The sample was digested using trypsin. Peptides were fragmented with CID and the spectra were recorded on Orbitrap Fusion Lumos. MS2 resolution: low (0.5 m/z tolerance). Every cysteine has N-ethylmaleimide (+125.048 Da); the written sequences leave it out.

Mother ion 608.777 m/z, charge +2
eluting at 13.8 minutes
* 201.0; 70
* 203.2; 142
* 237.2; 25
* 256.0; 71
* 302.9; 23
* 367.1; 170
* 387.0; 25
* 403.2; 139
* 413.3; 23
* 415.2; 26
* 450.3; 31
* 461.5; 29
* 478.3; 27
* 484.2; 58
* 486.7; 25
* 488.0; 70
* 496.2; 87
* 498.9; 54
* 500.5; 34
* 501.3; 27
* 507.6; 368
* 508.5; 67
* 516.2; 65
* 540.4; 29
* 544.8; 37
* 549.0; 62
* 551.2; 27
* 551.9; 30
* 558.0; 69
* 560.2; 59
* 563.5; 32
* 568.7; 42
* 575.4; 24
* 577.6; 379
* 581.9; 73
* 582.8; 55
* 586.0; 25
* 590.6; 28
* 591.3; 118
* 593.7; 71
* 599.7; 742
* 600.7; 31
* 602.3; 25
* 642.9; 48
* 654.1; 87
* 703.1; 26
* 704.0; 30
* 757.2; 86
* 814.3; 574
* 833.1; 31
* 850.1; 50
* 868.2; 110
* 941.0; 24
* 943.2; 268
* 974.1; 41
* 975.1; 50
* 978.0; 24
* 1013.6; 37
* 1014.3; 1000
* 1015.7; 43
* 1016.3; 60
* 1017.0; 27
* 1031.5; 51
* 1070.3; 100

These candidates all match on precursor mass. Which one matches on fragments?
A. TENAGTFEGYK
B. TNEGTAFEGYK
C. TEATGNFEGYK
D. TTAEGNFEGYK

D, peptide TTAEGNFEGYK. b and y ions matched in the spectrum: 6 for A, 7 for B, 9 for C and 13 for D.

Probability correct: 99%
Assignments: 367.1 -> y(3) | 496.2 -> y(4) | 757.2 -> y(6) | 814.3 -> y(7) | 943.2 -> y(8) | 1014.3 -> y(9) | 507.6 -> y(9)²⁺ | 203.2 -> b(2) | 403.2 -> b(4) | 1070.3 -> b(10) | 256.0 -> b(3)-H2O | 599.7 -> p-H2O²⁺